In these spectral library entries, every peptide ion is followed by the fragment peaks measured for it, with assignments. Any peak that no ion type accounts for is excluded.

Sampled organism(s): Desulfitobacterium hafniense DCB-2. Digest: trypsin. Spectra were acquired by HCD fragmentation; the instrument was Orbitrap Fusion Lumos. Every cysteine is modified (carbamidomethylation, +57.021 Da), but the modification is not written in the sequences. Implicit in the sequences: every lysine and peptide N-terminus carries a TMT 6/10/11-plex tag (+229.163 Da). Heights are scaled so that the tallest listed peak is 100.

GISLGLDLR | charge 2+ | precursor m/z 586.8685
112.0876 1 imm. R-NH3
143.1187 2 int LG-CO
158.0933 8 y1-NH3
171.1137 2 int LG
173.1294 2 int IS-CO
175.1199 26 y1
201.1247 3 int IS
230.1715 11 whole tag
259.1986 2 a1
271.1779 9 y2-NH3
286.1413 3 int GLD
287.1933 11 b1
288.2047 100 y2
372.2832 9 a2
386.2056 2 y3-NH3
400.2783 9 b2
459.3148 2 a3
469.3005 1 b3-H2O
487.3113 12 b3
572.4001 4 a4
577.8604 2 precursor-H2O++
582.3853 2 b4-H2O
600.3953 7 b4
657.4172 20 b5
686.4206 2 y6
742.5059 3 a6
770.5016 6 b6
773.4561 5 y7
885.5292 53 b7
Posterior probability: 99%

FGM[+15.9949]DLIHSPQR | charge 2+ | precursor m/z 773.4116
110.0718 42 imm. H
175.1198 44 y1
230.1713 100 whole tag
286.1524 12 y2-NH3
349.2459 95 a1
377.2405 30 b1
383.2057 49 y3-NH3
400.2326 36 y3
434.2634 14 b2
470.2380 24 y4-NH3
487.2646 24 y4
517.3016 9 b3-CH4SO
607.2986 15 y5-NH3
624.3244 22 y5
632.3279 95 b4-CH4SO
737.4099 11 y6
741.4104 23 precursor-CH4SO++
745.4116 40 b5-CH4SO
809.4116 10 b5
850.4932 70 y7
858.4965 41 b6-CH4SO
922.4946 11 b6
965.5195 15 y8
995.5568 16 b7-CH4SO
1082.5897 11 b8-CH4SO
1105.5781 26 y10-CH4SO
Posterior probability: 99%

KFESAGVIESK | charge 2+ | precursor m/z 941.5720
230.1715 100 whole tag
376.2783 19 y1
463.3110 38 y2
511.3120 3 b5++
539.8224 14 b6++
559.4372 19 a1
574.3438 4 y3-H2O
587.4323 44 b1
589.3566 7 b7++
592.3545 22 y3
645.8988 3 b8++
705.4382 17 y4
706.5062 10 a2
734.5017 12 b2
804.5084 5 y5
835.5502 15 a3
861.5297 17 y6
863.5455 28 b3
922.5829 10 a4
932.5671 20 y7
950.5778 19 b4
993.6193 15 a5
1019.5952 19 y8
1021.6144 18 b5
1050.6407 3 a6
1078.6371 43 b6
1148.6432 7 y9
1149.7111 29 a7
1177.7064 34 b7
1262.7979 4 a8
1290.7903 16 b8
1295.7126 16 y10
1391.8384 4 a9
1419.8333 17 b9
1506.8651 5 b10
Posterior probability: 99%

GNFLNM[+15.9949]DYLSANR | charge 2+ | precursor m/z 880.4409
112.0875 8 imm. R-NH3
136.0765 51 imm. Y
158.0933 19 y1-NH3
175.1199 54 y1
230.1716 69 whole tag
259.1982 10 a1
272.1370 34 y2-NH3
287.1934 34 b1
289.1638 10 y2
360.2012 24 y3
373.2425 31 a2
401.2373 64 b2
430.2068 14 y4-NH3
447.2337 19 y4
520.3116 82 a3
548.3067 75 b3
560.3182 10 y5
633.3962 24 a4
661.3912 50 b4
706.3596 10 y6-NH3
723.3826 100 y6
747.4398 20 a5
775.4348 38 b5
838.4099 17 y7
839.4134 17 y7 M+1
921.4468 12 y8-CH4SO
973.5000 79 b7-CH4SO
974.5023 81 b7-CH4SO M+1
1035.4896 20 y9-CH4SO
1136.5648 17 b8-CH4SO
1148.5759 9 y10-CH4SO
Posterior probability: 99%

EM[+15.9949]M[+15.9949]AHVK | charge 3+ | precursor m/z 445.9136
110.0719 84 imm. H
181.1094 5 int AH-CO
209.1044 3 int AH
209.1408 9 int HV-CO
230.1715 32 whole tag
237.1359 5 int HV
306.7071 17 y3++
331.2198 13 a1
359.2150 15 b1
376.2782 84 y1
424.5803 7 precursor-CH4SO+++
442.2527 15 b2-CH4SO
475.3471 100 y2
506.2516 17 b2
589.2889 17 b3-CH4SO
612.4066 15 y3
653.2867 4 b3
660.3260 18 b4-CH4SO
683.4449 3 y4
696.3303 3 a4
724.3244 4 b4
Posterior probability: 99%